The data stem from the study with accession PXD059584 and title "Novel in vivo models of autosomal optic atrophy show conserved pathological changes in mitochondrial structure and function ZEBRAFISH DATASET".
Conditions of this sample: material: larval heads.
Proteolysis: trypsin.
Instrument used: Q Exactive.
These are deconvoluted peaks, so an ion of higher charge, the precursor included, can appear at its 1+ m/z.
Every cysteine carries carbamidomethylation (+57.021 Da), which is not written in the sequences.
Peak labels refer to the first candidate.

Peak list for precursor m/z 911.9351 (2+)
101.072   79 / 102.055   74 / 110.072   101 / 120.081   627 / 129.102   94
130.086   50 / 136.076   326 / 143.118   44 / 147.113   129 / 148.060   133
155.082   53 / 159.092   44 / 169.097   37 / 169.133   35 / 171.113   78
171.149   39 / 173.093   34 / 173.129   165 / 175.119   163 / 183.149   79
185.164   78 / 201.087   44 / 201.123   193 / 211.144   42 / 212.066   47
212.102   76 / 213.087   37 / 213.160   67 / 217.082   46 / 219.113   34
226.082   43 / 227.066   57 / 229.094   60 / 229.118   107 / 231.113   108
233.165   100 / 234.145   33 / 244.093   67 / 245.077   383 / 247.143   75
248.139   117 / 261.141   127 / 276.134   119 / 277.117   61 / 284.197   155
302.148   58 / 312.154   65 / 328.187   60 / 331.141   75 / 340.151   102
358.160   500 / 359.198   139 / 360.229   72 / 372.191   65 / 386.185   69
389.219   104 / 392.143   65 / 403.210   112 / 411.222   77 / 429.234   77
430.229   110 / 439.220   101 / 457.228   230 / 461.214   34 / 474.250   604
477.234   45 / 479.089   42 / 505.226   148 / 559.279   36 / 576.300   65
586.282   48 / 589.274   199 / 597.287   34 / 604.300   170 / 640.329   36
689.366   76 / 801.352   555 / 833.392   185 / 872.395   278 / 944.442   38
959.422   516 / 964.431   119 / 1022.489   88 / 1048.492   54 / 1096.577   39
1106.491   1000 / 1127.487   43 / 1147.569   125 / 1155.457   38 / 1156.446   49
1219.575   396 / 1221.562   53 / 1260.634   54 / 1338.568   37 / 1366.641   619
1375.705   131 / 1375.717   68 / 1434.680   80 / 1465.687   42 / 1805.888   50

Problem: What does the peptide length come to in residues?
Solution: 16 residues in total.

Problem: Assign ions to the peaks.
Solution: [(175.119, "y1"), (403.210, "y3"), (474.250, "y4"), (589.274, "y5"), (801.352, "y7"), (872.395, "y8"), (959.422, "y9"), (1106.491, "y10"), (1219.575, "y11"), (1366.641, "y12"), (245.077, "b2"), (358.160, "b3"), (457.228, "b4"), (604.300, "b5"), (386.185, "y3-17"), (227.066, "b2-18"), (340.151, "b3-18"), (439.220, "b4-18"), (586.282, "b5-18"), (102.055, "a1"), (217.082, "a2"), (429.234, "a4"), (576.300, "a5"), (169.097, "int(AP)"), (185.164, "int(LV-28)"), (201.123, "int(DL-28)"), (213.087, "int(PD)"), (213.160, "int(LV)"), (229.118, "int(DL)"), (247.143, "int(VF)"), (328.187, "int(DLV)"), (360.229, "int(LVF)"), (120.081, "imm F")]

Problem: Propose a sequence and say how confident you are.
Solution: EDLVFIFSAPDDAPMR
ID confidence: confident

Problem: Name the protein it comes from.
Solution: Cfl1 protein (cfl1l, Q7ZWD8), residues 94 to 109.

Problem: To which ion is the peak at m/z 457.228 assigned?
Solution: It is b4 at m/z 457.228: the first 4 residues (EDLV), charge 1+.